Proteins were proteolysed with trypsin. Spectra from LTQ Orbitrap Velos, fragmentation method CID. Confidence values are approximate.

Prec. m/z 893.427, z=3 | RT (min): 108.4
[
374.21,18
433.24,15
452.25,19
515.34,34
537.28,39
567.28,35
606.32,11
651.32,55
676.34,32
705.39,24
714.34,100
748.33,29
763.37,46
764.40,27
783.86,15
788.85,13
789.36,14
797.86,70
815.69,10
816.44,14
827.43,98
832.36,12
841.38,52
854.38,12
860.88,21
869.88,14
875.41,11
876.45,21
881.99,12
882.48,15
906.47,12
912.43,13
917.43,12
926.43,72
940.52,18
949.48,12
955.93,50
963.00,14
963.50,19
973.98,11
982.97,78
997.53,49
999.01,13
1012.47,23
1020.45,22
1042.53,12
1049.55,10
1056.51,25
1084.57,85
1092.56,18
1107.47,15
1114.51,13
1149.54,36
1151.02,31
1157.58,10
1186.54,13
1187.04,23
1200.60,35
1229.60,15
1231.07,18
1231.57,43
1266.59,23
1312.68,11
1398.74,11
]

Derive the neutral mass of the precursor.
Taking the proton mass 1.00728 off the m/z and then multiplying by 3 gives 2677.259 Da.

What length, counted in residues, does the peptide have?
Length: 24 residues.

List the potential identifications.
DYSESTAIDIDREVSGIIFDAYAK - 99%

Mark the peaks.
  452.25 y4
  567.28 y5
  714.34 y6
  748.33 b13²⁺
  789.36 b14-NH3²⁺
  797.86 b14²⁺
  827.43 y7
  832.36 b15-H2O²⁺
  841.38 b15²⁺
  860.88 b16-H2O²⁺
  869.88 b16²⁺
  906.47 y16²⁺
  917.43 b17-H2O²⁺
  926.43 b17²⁺
  940.52 y8
  963.00 y17²⁺
  963.50 y17²⁺+i
  973.98 b18-H2O²⁺
  982.97 b18²⁺
  997.53 y9
  1056.51 b19²⁺
  1084.57 y10
  1092.56 y20²⁺
  1149.54 b21²⁺
  1200.60 y22²⁺
  1231.07 b22²⁺
  1231.57 b22²⁺+i
  1266.59 b23²⁺
  1312.68 y12